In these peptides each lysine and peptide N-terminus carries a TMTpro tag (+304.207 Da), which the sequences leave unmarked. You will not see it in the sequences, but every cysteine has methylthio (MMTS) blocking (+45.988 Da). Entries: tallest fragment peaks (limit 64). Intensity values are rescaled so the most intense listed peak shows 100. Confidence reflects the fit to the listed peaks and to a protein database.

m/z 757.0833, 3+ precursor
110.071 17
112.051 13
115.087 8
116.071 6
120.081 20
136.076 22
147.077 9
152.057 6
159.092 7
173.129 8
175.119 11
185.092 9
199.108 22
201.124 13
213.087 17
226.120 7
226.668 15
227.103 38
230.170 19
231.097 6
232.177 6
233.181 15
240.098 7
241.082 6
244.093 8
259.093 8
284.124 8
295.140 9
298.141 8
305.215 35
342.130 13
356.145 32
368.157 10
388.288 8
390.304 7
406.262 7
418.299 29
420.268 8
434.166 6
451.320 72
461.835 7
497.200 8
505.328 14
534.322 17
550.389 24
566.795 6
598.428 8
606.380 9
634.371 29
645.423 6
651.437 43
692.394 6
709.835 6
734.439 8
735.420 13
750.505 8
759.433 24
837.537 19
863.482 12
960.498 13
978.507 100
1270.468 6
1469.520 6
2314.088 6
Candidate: LSETQDPEEVSVTVK
Confidence: high, 99%
Molecular formula: C86[13C]14H167N19[15N]4O35
Calculated monoisotopic mass: 2268.2346 Da
Intensity explained: 62%
Bonds covered: 11 of 14
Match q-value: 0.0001
From protein: Clathrin heavy chain 1 (CLTC, Q00610)
Taxon: Homo sapiens
Peptide ends: one end was not made by the enzyme
Order taken from the database: P7-V10
Labelled peaks:
m/z 173.13: VT-CO internal
m/z 185.09: DP-CO internal
m/z 199.11: PE-CO internal
m/z 201.12: VT internal
m/z 213.09: DP internal
m/z 227.10: PE internal
m/z 231.10: ET internal
m/z 241.08: EE-H2O internal
m/z 244.09: QD internal
m/z 259.09: EE internal
m/z 305.22: tag ion
m/z 342.13: DPE internal
m/z 356.15: PEE internal
m/z 390.30: a1+
m/z 418.30: b1+
m/z 451.32: y1+
m/z 505.33: b2+
m/z 550.39: y2+
m/z 606.38: a3+
m/z 634.37: b3+
m/z 651.44: y3+
m/z 735.42: b4+
m/z 750.51: y4+
m/z 837.54: y5+
m/z 863.48: b5+
m/z 960.50: b6-H2O+
m/z 978.51: b6+

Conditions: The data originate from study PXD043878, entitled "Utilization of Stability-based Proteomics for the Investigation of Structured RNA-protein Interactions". Source organism: Homo sapiens. Digestion enzyme: trypsin. Instrument and fragmentation method: Orbitrap Exploris 480, HCD.